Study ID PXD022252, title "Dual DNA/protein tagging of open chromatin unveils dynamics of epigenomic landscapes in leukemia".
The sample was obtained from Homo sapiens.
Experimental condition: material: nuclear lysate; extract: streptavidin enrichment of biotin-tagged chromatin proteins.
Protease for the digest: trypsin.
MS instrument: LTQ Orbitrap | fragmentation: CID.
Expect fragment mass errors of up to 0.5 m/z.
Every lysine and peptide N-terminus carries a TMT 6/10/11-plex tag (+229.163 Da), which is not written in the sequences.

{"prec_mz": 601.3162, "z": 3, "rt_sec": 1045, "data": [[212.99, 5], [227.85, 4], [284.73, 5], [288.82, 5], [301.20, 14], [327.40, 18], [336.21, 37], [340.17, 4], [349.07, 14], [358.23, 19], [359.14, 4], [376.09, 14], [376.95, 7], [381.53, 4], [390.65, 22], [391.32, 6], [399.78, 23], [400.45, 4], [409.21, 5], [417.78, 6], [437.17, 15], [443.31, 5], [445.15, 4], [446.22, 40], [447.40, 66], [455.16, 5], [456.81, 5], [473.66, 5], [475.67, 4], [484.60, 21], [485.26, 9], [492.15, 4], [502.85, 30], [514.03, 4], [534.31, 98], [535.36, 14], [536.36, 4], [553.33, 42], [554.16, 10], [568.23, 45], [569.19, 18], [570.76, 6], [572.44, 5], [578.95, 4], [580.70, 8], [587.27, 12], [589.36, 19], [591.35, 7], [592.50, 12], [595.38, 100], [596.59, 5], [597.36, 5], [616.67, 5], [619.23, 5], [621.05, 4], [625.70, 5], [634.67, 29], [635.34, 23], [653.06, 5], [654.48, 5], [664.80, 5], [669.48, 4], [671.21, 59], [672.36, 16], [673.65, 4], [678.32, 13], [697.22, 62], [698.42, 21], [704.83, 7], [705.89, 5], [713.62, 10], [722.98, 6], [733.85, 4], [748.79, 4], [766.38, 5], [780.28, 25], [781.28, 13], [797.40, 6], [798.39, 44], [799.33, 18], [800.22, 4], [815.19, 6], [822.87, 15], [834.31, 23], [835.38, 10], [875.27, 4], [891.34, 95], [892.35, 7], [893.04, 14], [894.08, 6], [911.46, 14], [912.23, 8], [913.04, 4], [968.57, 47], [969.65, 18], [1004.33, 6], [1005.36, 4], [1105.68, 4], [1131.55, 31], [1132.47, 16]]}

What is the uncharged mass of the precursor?
Applying (m/z − 1.00728) × 3 yields 1800.927 Da.

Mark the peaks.
336.21 -> y6(2+), 340.17 -> b2-H2O, 358.23 -> b2, 376.09 -> y3, 417.78 -> y7(2+), 437.17 -> b3-H2O or y8-H2O(2+), 446.22 -> y8(2+), 447.40 -> y4 or b7-H2O(2+), 455.16 -> b3, 484.60 -> b8(2+), 502.85 -> y9(2+), 534.31 -> y5, 535.36 -> y5 isotope, 553.33 -> y10(2+), 568.23 -> b4, 569.19 -> b4 isotope, 595.38 -> parent-H2O(3+), 634.67 -> b10(2+), 671.21 -> y6, 672.36 -> y6 isotope, 678.32 -> b11(2+), 697.22 -> b5, 698.42 -> b5 isotope, 722.98 -> y13(2+), 780.28 -> b6-H2O, 781.28 -> b6-H2O isotope, 798.39 -> b6, 799.33 -> b6 isotope, 834.31 -> y7, 835.38 -> y7 isotope, 891.34 -> y8, 892.35 -> y8 isotope, 911.46 -> b7, 968.57 -> b8, 969.65 -> b8 isotope, 1004.33 -> y9, 1005.36 -> y9 isotope, 1131.55 -> b9, 1132.47 -> b9 isotope

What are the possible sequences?
GAPIETLGYHSASNR
Certainty: almost certain

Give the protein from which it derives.
Regulation of nuclear pre-mRNA domain-containing protein 2 (RPRD2, Q5VT52), residues 1082 to 1096.

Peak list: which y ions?
y3, y5, y6, y7, y8, y9, y10 and y13.